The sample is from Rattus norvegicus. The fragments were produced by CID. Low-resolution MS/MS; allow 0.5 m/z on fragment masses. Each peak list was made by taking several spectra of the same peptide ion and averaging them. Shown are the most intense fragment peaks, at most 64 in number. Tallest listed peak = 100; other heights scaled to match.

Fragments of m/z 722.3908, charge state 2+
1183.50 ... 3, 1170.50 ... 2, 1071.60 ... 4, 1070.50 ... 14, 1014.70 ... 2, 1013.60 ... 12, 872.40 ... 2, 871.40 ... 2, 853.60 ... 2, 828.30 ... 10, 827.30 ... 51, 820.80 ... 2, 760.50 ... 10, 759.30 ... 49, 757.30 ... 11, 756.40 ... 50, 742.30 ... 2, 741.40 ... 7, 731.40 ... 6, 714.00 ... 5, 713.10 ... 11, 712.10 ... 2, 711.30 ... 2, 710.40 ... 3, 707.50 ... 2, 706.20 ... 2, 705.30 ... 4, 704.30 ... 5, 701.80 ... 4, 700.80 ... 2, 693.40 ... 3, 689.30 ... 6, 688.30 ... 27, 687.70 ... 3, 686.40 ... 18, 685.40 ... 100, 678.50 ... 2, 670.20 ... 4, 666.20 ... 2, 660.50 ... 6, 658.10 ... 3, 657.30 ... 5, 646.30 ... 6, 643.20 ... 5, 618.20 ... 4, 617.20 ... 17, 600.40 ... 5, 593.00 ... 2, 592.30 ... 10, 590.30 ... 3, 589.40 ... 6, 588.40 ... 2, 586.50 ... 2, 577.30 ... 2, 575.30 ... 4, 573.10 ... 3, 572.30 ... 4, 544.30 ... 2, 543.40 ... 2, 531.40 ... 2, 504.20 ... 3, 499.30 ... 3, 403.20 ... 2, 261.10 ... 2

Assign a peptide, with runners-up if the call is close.
IFLGWAAPGGAEVR [almost certain]

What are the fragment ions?
531.40,y5+
588.40,y6+ +G
685.40,y7+ +P
756.40,y8+ +A
827.30,y9+ +A
1013.60,y10+ +W
1070.50,y11+ +G
1183.50,y12+ +L
592.30,y12++
261.10,b2+ +IF
617.20,b5+ +LGW
688.30,b6+ +A
759.30,b7+ +A
1170.50,b12+
670.20,b6-H2O+
741.40,b7-H2O+
589.40,a5+
731.40,a7+
713.10,p-H2O++
618.20,b5+ iso1
686.40,y7+ iso1
689.30,b6+ iso1
742.30,b7-H2O+ iso1
757.30,y8+ iso1
828.30,y9+ iso1
1014.70,y10+ iso1
1071.60,y11+ iso1

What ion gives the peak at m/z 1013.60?
That peak, m/z 1013.60, is y10+: the last 10 residues (WAAPGGAEVR), charge 1+.